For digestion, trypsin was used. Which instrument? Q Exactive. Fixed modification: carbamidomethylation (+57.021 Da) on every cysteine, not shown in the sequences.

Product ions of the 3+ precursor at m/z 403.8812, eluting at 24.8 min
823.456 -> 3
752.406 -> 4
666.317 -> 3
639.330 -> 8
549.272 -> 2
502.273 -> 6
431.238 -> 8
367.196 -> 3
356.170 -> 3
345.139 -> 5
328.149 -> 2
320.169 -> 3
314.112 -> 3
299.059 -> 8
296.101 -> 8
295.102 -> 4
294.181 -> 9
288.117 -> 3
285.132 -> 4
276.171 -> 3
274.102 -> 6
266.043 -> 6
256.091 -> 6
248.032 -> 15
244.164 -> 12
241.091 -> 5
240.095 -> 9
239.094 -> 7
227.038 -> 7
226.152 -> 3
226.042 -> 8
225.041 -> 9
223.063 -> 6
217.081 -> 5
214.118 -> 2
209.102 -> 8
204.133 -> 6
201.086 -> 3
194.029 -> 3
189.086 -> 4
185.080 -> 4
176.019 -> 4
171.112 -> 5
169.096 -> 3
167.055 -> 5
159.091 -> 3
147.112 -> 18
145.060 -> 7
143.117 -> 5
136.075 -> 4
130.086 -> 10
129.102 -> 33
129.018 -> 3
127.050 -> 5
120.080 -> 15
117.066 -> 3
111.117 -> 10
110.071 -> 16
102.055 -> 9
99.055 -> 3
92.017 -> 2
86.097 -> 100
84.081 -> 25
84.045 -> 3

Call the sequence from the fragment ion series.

The precursor sits at m/z 403.8812 with charge 3+, so the neutral mass is 1208.622 Da.

y ladder, read from the C-terminal end, beginning with water plus a proton (19.018):
y1 147.112: +128.094 = K
y2 294.181: +147.069 = F
y3 431.238: +137.057 = H
y4 502.273: +71.035 = A
y5 639.330: +137.057 = H
y6 752.406: +113.076 = L/I
y7 823.456: +71.050 = A
Between the last y ion and the whole peptide (MH+): 386.17 = an open gap

So far the sequence reads {386.17}ALHAHFK, with masses in place of the unread parts. L = Leu or Ile.

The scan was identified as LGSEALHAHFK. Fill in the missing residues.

The gap of 386.17 is LGSE, calculated 386.180.
The whole peptide comes to 1208.630 Da, against 1208.622 measured.

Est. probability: 0.99
Assigned peaks: immonium L/I 86.097, y1-H2O 129.102, immonium K-NH3 84.081, y1 147.112, immonium H 110.071, immonium F 120.080, y1-NH3 130.086, immonium E 102.055, y2 294.181, y3 431.238, internal-HA 209.102, y5 639.330, internal-GS 145.060, internal-GSE 274.102, y4 502.273, internal-GSE-H2O 256.091, internal-GS-H2O 127.050, internal-SE 217.081, internal-GSEA 345.139, a2 143.117, b2 171.112, internal-SE-CO 189.086, internal-HF 285.132, y6 752.406, y5++ 320.169, internal-EA 201.086, y2-H2O 276.171, y7 823.456, internal-SEA 288.117, internal-AHF 356.170, internal-GS-CO 117.066, immonium E-H2O 84.045